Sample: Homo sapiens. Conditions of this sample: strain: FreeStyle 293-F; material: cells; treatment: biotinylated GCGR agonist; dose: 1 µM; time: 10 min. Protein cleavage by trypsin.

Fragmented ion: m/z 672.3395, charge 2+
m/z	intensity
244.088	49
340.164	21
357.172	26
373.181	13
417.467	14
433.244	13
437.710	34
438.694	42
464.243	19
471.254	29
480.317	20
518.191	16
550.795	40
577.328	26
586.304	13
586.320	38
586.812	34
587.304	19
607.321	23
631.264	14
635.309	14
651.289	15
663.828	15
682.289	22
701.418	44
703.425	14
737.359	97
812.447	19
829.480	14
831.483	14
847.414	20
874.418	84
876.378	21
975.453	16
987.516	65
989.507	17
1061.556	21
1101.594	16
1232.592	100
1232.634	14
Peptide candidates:
1. [Carbamidomethyl]-DALLHC[Carbamidomethyl]LTTSR: tentative, 55%
2. D[Carbamidomethyl]ALLHC[Carbamidomethyl]LTTSR: speculative, 30%
The fragments leave the site open.
What each peak is for the leading candidate: 244.088 [b2+] | 357.172 [b3+] | 437.710 [y7++] | 464.243 [y4+] | 550.795 [y9++] | 577.328 [y5+] | 586.320 [y10++] | 607.321 [b5+] | 663.828 [prec-NH3++] | 737.359 [y6+] | 874.418 [y7+] | 987.516 [y8+]